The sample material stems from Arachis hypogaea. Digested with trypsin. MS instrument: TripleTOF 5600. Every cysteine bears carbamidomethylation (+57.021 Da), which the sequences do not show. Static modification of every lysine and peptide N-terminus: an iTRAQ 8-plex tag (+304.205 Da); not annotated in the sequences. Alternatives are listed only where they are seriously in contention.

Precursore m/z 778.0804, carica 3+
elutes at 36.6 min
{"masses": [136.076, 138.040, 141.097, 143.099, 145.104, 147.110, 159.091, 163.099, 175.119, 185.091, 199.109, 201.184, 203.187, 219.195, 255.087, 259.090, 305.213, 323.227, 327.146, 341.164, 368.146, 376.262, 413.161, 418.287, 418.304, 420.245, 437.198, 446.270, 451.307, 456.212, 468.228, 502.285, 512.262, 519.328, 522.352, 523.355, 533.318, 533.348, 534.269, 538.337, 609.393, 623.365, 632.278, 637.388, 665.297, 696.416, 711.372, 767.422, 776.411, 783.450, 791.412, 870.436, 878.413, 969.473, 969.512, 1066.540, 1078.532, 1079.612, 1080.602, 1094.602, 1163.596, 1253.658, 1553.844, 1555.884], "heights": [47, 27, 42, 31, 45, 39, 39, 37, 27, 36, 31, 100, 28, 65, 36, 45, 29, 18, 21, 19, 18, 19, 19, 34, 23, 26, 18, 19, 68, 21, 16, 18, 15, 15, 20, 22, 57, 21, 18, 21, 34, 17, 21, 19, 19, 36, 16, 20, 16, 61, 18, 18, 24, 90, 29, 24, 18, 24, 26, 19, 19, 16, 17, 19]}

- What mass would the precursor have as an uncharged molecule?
  Computed: 2331.219 Da. Method: (m/z − 1.00728) × 3.

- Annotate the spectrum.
  y2 +AK at 522.352, y3 +S at 609.393, y4 +S at 696.416, y5 +S at 783.450, y8 +PSI at 1080.602, b1 +I at 418.304, b2 +D at 533.318, b4 +FS at 767.422, b6 +SD at 969.473, b7 +P at 1066.540, Imm-W at 159.091, cleaved tag at 305.213

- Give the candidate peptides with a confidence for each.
  IDFSSDPWPSISSSAK
Estimated probability: 0.99

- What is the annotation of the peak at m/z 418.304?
  Peak at m/z 418.304, assigned b1: the first residue (I), charge 1+.

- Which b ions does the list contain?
  b1, b2, b4, b6 and b7.

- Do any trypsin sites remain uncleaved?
  None.